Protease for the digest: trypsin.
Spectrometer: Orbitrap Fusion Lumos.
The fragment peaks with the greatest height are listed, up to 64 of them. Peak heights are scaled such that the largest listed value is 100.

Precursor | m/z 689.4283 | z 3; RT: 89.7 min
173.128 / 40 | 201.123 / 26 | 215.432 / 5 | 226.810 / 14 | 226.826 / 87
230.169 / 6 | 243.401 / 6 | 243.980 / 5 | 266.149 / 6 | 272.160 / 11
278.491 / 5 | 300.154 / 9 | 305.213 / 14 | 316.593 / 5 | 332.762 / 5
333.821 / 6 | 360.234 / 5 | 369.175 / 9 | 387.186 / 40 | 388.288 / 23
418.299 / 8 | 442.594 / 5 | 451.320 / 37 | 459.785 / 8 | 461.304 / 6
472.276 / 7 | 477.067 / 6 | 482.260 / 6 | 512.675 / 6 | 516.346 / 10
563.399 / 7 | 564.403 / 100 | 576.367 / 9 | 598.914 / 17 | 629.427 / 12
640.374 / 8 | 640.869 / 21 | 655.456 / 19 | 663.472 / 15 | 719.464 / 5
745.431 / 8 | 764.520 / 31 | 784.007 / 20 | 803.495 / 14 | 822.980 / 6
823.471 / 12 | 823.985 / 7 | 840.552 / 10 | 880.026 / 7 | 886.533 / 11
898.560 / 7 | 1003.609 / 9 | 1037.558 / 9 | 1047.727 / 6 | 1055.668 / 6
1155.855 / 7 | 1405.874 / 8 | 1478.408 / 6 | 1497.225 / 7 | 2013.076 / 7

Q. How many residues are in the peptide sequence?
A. A total of 14 residues.

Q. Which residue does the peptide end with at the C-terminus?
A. The residue is lysine (K).

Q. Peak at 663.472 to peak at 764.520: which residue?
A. The peaks are 101.048 apart, matching threonine (T) with residue mass 101.048.

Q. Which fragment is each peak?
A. 451.320 is y1 +K[TMTpro], 564.403 is y2 +L, 663.472 is y3 +V, 764.520 is y4 +T, 598.914 is y5^2+ +K[TMTpro], 655.456 is y6^2+ +L, 784.007 is y9^2+ +GEA, 840.552 is y10^2+ +I, 201.123 is b2 +SL, 272.160 is b3 +A, 387.186 is b4 +D, 369.175 is b4-18, 482.260 is b5-18, 173.128 is a2, 300.154 is int LAD, 305.213 is cleaved tag

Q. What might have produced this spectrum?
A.
* SLADIGEALK[TMTpro]TVLK[TMTpro] 0.99